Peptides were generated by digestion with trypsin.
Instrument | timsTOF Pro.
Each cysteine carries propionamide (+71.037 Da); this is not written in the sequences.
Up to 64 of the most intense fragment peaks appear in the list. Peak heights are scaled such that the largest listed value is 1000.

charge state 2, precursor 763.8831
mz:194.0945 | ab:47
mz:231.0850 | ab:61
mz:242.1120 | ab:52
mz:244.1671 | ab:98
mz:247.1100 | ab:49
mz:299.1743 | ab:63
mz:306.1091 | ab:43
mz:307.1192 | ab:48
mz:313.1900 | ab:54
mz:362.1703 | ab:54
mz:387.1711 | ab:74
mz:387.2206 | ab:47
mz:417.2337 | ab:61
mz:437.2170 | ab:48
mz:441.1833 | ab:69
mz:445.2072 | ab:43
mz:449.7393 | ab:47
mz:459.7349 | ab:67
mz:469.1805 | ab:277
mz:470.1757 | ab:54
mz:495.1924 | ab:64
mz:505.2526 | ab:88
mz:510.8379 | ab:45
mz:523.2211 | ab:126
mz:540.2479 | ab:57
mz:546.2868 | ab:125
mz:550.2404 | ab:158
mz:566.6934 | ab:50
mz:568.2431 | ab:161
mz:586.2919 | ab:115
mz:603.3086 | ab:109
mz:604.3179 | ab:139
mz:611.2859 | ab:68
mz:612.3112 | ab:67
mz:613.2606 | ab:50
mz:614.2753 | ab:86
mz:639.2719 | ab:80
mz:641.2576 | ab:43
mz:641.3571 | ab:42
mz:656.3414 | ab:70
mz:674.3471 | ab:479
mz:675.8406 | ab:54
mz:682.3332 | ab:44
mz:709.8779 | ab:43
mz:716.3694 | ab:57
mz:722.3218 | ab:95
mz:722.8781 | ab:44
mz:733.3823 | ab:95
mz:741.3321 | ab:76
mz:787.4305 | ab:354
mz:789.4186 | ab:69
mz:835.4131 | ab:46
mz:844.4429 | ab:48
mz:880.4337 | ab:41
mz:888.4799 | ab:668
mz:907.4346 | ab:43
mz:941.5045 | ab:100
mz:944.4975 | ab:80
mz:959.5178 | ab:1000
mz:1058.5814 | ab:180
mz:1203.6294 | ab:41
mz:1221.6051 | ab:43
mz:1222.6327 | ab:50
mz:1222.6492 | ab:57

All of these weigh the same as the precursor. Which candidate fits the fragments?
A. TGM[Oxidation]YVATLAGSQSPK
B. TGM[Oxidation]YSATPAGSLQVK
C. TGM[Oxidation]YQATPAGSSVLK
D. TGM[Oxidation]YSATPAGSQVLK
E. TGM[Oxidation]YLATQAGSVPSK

It is A, TGM[Oxidation]YVATLAGSQSPK. Number of matched b and y ions: 12 for A, 3 for B, 3 for C, 3 for D and 3 for E.

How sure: firm
Ions assigned:
959.5178: y10
888.4799: y9
674.3471: y7
787.4305: y8
469.1805: b4
1058.5814: y11
568.2431: b5
550.2404: b5-H2O
546.2868: y5
603.3086: y6
941.5045: y10-H2O
244.1671: y2
722.3218: b7-H2O
639.2719: b6
656.3414: y7-H2O
441.1833: a4
789.4186: b8-CH4SO
611.2859: a6
540.2479: a5
675.8406: y13-H2O^2+
313.1900: y3-H2O
242.1120: b3-CH4SO
835.4131: b8-H2O
306.1091: b3
1203.6294: y12-H2O